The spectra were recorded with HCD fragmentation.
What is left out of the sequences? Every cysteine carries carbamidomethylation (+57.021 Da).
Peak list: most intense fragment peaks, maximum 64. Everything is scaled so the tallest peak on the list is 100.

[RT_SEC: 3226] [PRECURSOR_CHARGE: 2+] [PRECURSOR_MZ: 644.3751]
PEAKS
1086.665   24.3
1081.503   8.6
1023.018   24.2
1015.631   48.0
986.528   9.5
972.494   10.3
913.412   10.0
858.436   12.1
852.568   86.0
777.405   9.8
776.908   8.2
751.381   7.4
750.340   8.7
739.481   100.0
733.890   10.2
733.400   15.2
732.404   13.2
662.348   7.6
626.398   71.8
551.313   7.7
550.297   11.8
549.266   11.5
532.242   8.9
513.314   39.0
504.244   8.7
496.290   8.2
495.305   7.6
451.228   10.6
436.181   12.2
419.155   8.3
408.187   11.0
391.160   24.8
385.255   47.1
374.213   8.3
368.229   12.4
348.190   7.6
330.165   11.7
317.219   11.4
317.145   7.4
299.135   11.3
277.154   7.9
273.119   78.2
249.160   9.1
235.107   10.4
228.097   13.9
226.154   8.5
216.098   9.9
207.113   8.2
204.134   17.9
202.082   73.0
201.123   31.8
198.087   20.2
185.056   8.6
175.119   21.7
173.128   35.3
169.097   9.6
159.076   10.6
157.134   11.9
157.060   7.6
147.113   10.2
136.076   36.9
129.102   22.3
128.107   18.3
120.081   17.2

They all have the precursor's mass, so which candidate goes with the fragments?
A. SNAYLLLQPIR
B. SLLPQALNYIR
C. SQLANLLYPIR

SNAYLLLQPIR (A). Compare the matched b and y ions: 13 for A, 2 for B and 3 for C.

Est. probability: 99%
Peak identities:
739.481	y6
852.568	y7
273.119	b3
202.082	b2
626.398	y5
1015.631	y8
385.255	y3
513.314	y4
136.076	immonium Y
1086.665	y9
175.119	y1
368.229	y3-NH3
436.181	b4
549.266	b5
408.187	a4
235.107	internal AY
249.160	internal YL-CO
532.242	b5-NH3
185.056	b2-NH3
419.155	b4-NH3
207.113	internal AY-CO
496.290	y4-NH3
277.154	internal YL
495.305	y4-H2O
662.348	b6
348.190	internal AYL